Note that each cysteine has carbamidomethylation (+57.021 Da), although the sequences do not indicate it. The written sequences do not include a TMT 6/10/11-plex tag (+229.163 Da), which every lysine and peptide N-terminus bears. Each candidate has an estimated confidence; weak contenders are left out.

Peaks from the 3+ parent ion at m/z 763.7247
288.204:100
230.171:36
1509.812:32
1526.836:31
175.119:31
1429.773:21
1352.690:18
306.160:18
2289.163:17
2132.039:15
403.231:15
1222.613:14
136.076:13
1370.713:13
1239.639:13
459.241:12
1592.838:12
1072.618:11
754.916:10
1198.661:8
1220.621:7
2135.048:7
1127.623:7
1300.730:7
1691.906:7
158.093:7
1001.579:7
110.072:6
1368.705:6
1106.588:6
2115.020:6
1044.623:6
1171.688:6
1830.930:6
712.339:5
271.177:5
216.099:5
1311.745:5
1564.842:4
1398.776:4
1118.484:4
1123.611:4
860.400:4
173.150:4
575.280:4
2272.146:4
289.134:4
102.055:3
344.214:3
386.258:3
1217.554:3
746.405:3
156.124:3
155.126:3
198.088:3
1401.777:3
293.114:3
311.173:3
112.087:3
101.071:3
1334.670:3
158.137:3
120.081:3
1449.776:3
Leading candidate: NDAKNAVEEYVYEMR
P(correct): 99%
Elemental formula: C94[13C]8H159N23[15N]2O32S
Calculated mass: 2288.1513 Da
Mass error: +0.4 ppm
Explained intensity: 39%
Taxon: Homo sapiens
Precursor neutral mass: 2288.152 Da
Residues whose order the peaks leave open: A3-N5, Y12-E13
Assigned peaks:
288.204:100 "?"
230.171:36 "cleaved tag"
1509.812:32 "?"
1526.836:31 "?"
175.119:31 "y1"
1429.773:21 "b9"
1352.690:18 "?"
306.160:18 "y2"
2289.163:17 "p"
2132.039:15 "?"
403.231:15 "?"
1222.613:14 "?"
136.076:13 "immonium Y"
1370.713:13 "?"
1239.639:13 "?"
459.241:12 "b2"
1592.838:12 "b10"
1072.618:11 "b6"
754.916:10 "?"
1198.661:8 "?"
1220.621:7 "?"
2135.048:7 "?"
1127.623:7 "?"
1300.730:7 "b8"
1691.906:7 "b11"
158.093:7 "y1-NH3"
1001.579:7 "b5"
110.072:6 "?"
1368.705:6 "?"
1106.588:6 "?"
2115.020:6 "?"
1044.623:6 "a6"
1171.688:6 "b7"
1830.930:6 "y13"
712.339:5 "?"
271.177:5 "?"
216.099:5 "?"
1311.745:5 "?"
1564.842:4 "a10"
1398.776:4 "?"
1118.484:4 "y8"
1123.611:4 "?"
860.400:4 "y6"
173.150:4 "?"
575.280:4 "?"
2272.146:4 "?"
289.134:4 "y2-NH3"
102.055:3 "immonium E"
344.214:3 "b1"
386.258:3 "?"
1217.554:3 "y9"
746.405:3 "?"
156.124:3 "?"
155.126:3 "?"
198.088:3 "?"
1401.777:3 "a9"
293.114:3 "?"
311.173:3 "?"
112.087:3 "immonium R-NH3"
101.071:3 "?"
1334.670:3 "?"
158.137:3 "?"
120.081:3 "?"
1449.776:3 "?"

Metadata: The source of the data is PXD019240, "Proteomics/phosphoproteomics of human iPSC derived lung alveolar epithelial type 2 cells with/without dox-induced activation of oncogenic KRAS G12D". Sample from Homo sapiens. Conditions of this sample: strain: iPSC line with NKX2-1 GFP and SFTPC tdTomato reporters; material: iPSC-derived alveolar epithelial type 2 cells; genotype: doxycycline-inducible KRAS G12D in AAVS1; extract: whole proteome; tmt mix: doxycycline vs vehicle. Protease for the digest: trypsin. Instrument | Q Exactive HF-X. Note that fragments of known charge are reported as if singly charged.